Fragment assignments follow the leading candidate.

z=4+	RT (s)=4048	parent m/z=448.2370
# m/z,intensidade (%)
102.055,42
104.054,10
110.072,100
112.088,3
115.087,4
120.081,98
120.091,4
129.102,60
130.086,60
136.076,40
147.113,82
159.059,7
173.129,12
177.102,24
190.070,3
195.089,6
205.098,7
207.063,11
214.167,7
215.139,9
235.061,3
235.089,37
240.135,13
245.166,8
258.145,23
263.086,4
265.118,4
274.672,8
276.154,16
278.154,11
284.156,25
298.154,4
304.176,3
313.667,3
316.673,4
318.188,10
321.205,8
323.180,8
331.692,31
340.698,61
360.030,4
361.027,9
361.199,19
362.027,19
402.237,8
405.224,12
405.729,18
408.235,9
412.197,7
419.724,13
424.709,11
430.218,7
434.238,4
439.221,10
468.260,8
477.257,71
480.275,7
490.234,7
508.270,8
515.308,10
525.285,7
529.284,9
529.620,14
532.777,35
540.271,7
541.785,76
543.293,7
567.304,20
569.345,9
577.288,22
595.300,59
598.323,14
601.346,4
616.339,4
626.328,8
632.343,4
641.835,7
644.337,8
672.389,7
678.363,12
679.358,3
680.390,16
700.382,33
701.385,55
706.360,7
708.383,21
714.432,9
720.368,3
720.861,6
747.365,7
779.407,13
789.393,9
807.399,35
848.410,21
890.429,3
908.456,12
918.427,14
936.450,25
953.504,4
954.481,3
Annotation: 120.081 (F immonium), 147.113 (y1), 541.785 (y9++), 477.257 (y8++), 129.102 (y1-H2O), 130.086 (y1-NH3), 595.300 (b5), 102.055 (E immonium), 136.076 (Y immonium), 532.777 (y9-H2O++), 177.102 (a2), 258.145 (y2-H2O), 577.288 (b5-H2O), 708.383 (b6), 567.304 (a5), 361.199 (b3), 276.154 (y2), 680.390 (a6), 529.620 (y13+++ isotope), 598.323 (y10++), 405.224 (y6++), 439.221 (y3), 215.139 (int LT), 529.284 (y13+++), 508.270 (b4), 468.260 (y8-H2O++), 205.098 (b2), 480.275 (a4), 706.360 (y12-H2O++), 641.835 (y11++), 540.271 (y4), 953.504 (y8), 298.154 (b5++), 265.118 (int TY), 304.176 (int FR), 112.088 (R-NH3 immonium)
Interpretation: GFRFSLEGSRLTYEK
Confidence: confident
Modifications: none; Monoisotopic mass: 1788.9159 Da; Share of listed intensity explained: 52%; Bonds covered: 11 of 14; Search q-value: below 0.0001; Source protein: Sodium channel protein type 2 subunit alpha (Scn2a, B1AWN6); Species: Mus musculus; Measured neutral mass: 1788.919 Da

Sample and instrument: The origin of the sample is Mus musculus. Proteins were digested with trypsin. Which instrument and fragmentation? Q Exactive HF and HCD.